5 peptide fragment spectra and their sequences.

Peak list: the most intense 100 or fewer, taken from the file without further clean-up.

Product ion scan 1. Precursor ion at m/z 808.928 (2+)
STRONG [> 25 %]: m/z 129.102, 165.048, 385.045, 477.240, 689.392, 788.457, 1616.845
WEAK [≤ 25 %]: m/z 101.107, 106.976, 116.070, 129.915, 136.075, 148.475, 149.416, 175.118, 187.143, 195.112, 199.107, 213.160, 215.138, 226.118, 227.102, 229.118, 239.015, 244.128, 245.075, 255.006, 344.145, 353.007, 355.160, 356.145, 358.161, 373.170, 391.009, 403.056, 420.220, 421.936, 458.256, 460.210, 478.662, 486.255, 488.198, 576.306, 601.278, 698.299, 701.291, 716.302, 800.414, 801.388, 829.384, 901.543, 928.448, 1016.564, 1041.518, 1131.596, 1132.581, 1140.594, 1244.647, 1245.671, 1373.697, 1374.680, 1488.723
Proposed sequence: KDEIDDIVLVGGSTR
Estimated confidence: 0.99
Ion assignments:
1616.845	p
788.457	y8
477.240	y5
689.392	y7
901.543	y9
1131.596	y11
576.306	y6
1016.564	y10
244.128	b2
601.278	b5
716.302	b6
226.118	b2-H2O
486.255	b4
373.170	b3
829.384	b7
458.256	a4
245.075	internal-DE
175.118	y1
420.220	y4
460.210	y5-NH3
1140.594	b10
355.160	b3-H2O
358.161	internal-DEI
800.414	p-NH3++
227.102	b2-NH3
698.299	b6-H2O
101.107	a1
229.118	internal-ID
928.448	b8
344.145	internal-IDD
213.160	internal-IV
356.145	b3-NH3

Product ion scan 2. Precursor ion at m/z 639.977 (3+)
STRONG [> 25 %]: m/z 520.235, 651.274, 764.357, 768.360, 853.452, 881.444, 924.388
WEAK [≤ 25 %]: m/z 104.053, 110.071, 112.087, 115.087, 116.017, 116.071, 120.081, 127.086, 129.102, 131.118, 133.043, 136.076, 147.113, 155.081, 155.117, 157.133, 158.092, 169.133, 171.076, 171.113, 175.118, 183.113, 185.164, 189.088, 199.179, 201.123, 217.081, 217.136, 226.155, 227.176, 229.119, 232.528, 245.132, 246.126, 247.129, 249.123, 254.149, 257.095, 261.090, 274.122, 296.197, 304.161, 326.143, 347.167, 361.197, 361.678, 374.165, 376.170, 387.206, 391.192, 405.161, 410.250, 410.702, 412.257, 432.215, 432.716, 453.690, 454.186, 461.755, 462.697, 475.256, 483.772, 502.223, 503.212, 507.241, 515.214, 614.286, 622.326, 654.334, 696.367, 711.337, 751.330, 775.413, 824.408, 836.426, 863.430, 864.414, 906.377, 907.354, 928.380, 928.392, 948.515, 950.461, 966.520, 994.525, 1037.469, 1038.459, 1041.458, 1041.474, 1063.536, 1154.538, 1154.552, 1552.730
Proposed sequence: GPVRENDILC(cam)LMESER
Estimated confidence: 0.99
Ion assignments:
768.360	b7
651.274	y5
924.388	y7
764.357	y6
881.444	b8
853.452	a8
520.235	y4
391.192	y3
246.126	internal-LC(cam)-CO
133.043	imm(C(cam))
994.525	b9
274.122	internal-LC(cam)
175.118	y1
1037.469	y8
711.337	internal-PVREND
217.136	internal-LM-CO
502.223	y4-H2O
410.250	b4
201.123	internal-DI-CO
104.053	imm(M)
374.165	y3-NH3
751.330	b7-NH3
907.354	y7-NH3
199.179	internal-IL-CO
158.092	y1-NH3
217.081	internal-ES
261.090	internal-ME
155.081	b2
1154.552	b10
326.143	y5++
245.132	internal-LM
127.086	a2
112.087	imm(R-NH3)
462.697	y7++
432.716	b8-NH3++
304.161	y2
906.377	y7-H2O
405.161	internal-C(cam)LM
503.212	y4-NH3
376.170	b7-NH3++
864.414	b8-NH3
453.690	y7-H2O++
227.176	internal-IL
863.430	b8-H2O
454.186	y7-NH3++
254.149	b3
229.119	internal-DI
247.129	internal-LC(cam)-CO 13C
189.088	internal-ES-CO
387.206	internal-ILC(cam)
226.155	a3

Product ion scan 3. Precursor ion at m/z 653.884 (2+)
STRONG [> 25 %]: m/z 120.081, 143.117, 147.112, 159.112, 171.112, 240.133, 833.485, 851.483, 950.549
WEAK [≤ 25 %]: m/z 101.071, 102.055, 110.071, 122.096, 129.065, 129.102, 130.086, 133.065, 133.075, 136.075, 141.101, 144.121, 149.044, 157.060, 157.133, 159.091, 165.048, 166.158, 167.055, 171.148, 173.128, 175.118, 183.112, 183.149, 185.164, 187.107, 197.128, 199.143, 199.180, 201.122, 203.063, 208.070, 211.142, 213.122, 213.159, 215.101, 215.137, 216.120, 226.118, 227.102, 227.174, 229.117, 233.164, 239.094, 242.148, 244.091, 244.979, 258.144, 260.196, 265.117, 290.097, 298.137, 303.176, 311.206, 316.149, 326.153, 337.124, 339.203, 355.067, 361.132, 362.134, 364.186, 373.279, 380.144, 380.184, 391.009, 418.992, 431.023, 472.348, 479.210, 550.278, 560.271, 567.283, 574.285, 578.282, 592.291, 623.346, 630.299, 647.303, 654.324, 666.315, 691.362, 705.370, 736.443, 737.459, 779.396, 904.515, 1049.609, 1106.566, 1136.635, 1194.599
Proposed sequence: GISVVDTYVILK
Estimated confidence: 0.99
Ion assignments:
143.117	a2
159.112	internal-SV-CO
950.549	y8
171.112	b2
240.133	b3-H2O
147.112	y1
851.483	y7
136.075	imm(Y)
258.144	b3
129.102	y1-H2O
479.210	internal-VDTY
187.107	internal-SV
201.122	internal-IS
339.203	b4-H2O
173.128	internal-IS-CO
130.086	y1-NH3
373.279	y3
260.196	y2
472.348	y4
380.144	internal-DTY
362.134	internal-DTY-H2O
199.180	internal-IL-CO
364.186	internal-TYV
316.149	internal-VDT
298.137	internal-VDT-H2O
171.148	internal-VV-CO
265.117	internal-TY
227.174	internal-IL
183.112	internal-IS-H2O
185.164	internal-VI-CO
199.143	internal-VV
213.159	internal-VI
215.101	internal-VD
1049.609	y9
144.121	a2 13C

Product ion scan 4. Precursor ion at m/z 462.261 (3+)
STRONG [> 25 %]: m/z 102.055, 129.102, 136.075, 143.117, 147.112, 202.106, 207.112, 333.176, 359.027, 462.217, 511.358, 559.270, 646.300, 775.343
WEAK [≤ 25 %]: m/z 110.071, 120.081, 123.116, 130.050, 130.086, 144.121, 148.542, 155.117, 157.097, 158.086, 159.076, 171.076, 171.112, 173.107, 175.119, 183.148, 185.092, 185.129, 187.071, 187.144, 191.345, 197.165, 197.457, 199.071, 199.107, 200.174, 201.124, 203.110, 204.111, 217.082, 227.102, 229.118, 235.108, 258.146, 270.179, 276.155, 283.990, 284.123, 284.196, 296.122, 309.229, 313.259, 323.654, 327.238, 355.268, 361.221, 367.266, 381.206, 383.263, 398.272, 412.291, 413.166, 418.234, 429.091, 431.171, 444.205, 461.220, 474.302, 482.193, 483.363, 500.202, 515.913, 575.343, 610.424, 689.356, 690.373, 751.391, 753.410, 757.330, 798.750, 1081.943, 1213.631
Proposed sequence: KVVALVESPEGEK
Estimated confidence: 0.99
Ion assignments:
559.270	y5
511.358	b5
143.117	internal-VA-CO
129.102	y1-H2O
102.055	imm(E)
775.343	y7
646.300	y6
333.176	y3
147.112	y1
171.112	internal-VA
130.086	y1-NH3
610.424	b6
398.272	b4
227.102	internal-PE
757.330	y7-H2O
483.363	a5
284.196	internal-VAL
199.107	internal-PE-CO
413.166	internal-PEGE
444.205	y4-H2O
309.229	b3-H2O
284.123	internal-PEG
200.174	a2
229.118	internal-VE
157.097	internal-SP-CO
199.071	internal-ES-H2O
383.263	internal-VVAL
327.238	b3
185.092	internal-SP
323.654	y6++
187.071	internal-EG
270.179	internal-VVA
155.117	b3-H2O++
144.121	internal-VA-CO 13C
217.082	internal-ES
276.155	y2
201.124	internal-VE-CO
258.146	y2-H2O
185.129	internal-AL
159.076	internal-EG-CO
158.086	y3-H2O++

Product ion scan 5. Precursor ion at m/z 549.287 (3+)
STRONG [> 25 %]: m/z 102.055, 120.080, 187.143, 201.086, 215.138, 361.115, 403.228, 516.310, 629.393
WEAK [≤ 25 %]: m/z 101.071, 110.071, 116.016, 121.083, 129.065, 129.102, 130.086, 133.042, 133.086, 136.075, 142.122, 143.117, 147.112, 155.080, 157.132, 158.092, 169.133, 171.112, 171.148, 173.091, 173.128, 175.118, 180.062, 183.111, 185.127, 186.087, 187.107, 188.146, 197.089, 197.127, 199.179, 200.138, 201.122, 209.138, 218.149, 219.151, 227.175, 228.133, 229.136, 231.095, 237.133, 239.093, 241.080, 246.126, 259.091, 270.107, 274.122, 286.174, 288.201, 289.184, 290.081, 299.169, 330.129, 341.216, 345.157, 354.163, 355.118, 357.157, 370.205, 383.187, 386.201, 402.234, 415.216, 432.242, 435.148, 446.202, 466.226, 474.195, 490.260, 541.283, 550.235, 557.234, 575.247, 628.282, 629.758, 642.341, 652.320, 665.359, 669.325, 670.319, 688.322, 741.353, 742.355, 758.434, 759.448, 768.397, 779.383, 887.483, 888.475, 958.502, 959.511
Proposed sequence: TIAEC(cam)LAEELINAAK
Estimated confidence: 0.99
Ion assignments:
187.143	a2
403.228	y4
516.310	y5
102.055	imm(E)
629.393	y6
215.138	b2
201.086	internal-AE
361.115	internal-AEC(cam)
133.042	imm(C(cam))
147.112	y1
129.102	y1-H2O
289.184	y3
575.247	b5
218.149	y2
758.434	y7
887.483	y8
173.091	internal-AE-CO
299.169	internal-INA
670.319	b6-H2O
557.234	b5-H2O
130.086	y1-NH3
188.146	a2 13C
186.087	internal-NA
246.126	internal-C(cam)L-CO
386.201	y4-NH3
228.133	internal-IN
290.081	internal-EC(cam)
274.122	internal-C(cam)L
197.127	b2-H2O
959.511	y9 13C
474.195	internal-IAEC(cam)
259.091	internal-EE
415.216	b4
199.179	internal-LI-CO
241.080	internal-EE-H2O
958.502	y9
286.174	b3
185.127	internal-IA
345.157	internal-C(cam)LA
201.122	y2-NH3
330.129	internal-AEE
200.138	y2-H2O
157.132	internal-IA-CO
341.216	internal-LIN
158.092	internal-NA-CO
370.205	internal-INAA
688.322	b6
227.175	internal-LI
741.353	b7-H2O
229.136	internal-IN 13C
231.095	internal-EE-CO
219.151	y2 13C

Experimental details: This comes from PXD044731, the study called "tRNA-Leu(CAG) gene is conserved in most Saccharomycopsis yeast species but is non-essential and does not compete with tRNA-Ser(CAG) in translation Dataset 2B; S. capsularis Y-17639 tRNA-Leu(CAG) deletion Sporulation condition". organism=Saccharomycopsis capsularis. The study asks whether the conserved tRNA-Leu(CAG) gene in Saccharomycopsis yeasts, which translate CUG as serine, contributes to translation, particularly during sporulation. This dataset covers a tRNA-Leu(CAG) deletion strain of S. capsularis grown under sporulation conditions, analysed by shotgun proteomics to check how CUG codons are translated. Digestion enzyme: trypsin. Data acquired on Q Exactive. Charge deconvolution was applied to those fragments whose charge was readable.